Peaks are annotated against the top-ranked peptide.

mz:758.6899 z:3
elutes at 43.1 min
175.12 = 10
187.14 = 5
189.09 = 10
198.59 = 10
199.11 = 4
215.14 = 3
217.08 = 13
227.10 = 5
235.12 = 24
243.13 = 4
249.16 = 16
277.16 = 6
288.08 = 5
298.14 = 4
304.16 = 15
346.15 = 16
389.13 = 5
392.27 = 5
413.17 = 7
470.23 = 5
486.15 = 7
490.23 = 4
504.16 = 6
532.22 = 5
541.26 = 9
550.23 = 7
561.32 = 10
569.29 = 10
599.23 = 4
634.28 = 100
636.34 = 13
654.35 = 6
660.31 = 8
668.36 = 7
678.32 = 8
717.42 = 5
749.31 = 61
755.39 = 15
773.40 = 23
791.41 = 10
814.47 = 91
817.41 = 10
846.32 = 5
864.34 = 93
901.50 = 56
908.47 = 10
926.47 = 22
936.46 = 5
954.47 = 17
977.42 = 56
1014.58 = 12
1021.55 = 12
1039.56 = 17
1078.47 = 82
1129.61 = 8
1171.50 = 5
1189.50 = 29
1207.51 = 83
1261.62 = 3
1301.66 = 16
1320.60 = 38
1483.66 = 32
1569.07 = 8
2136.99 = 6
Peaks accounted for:
y1: 175.12
TL-CO internal: 187.14
PE-CO internal: 199.11
TL internal: 215.14
PE internal: 227.10
b2: 235.12
IE internal: 243.13
LY-CO internal: 249.16
LY internal: 277.16
DDG internal: 288.08
PEA internal: 298.14
y2: 304.16
b3-H2O: 346.15
PEAD internal: 413.17
y4: 490.23
b5-H2O: 532.22
PEADK internal: 541.26
b5: 550.23
y6: 634.28
PEADKL internal: 654.35
b6-H2O: 660.31
b6: 678.32
y7: 749.31
b7-H2O: 773.40
b7: 791.41
y8-H2O: 846.32
y8: 864.34
a8: 926.47
b8-H2O: 936.46
b8: 954.47
y9: 977.42
y10: 1078.47
y11-H2O: 1189.50
y11: 1207.51
y12: 1320.60
y13: 1483.66
y19: 2136.99
Possible sequences:
* HPEADKLYIETLDDGSGEER - high
Calculated monoisotopic mass: 2273.0448 Da
Error: +1.4 ppm
Share of listed intensity explained: 69%
Source protein: Methionine--tRNA ligase (metG, A0A0B7GWC0)
Position in protein: 621-640
Order taken from the database: E3-D5, G15-S16, G17-E18
Likely also present: SEGDDLSPGVSEVVK, charge 2, m/z 759.37; its peaks: b2 217.08, b4 389.13, b5 504.16, y5 561.32, y7 717.42, y8 814.47, y9 901.50, y10 1014.58, y11 1129.61, y13 1301.66

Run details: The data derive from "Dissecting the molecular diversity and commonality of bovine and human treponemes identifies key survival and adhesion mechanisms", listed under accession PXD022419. The sample: organism: Treponema phagedenis; material: cell pellet. Cleavage enzyme: trypsin. Run on Q Exactive.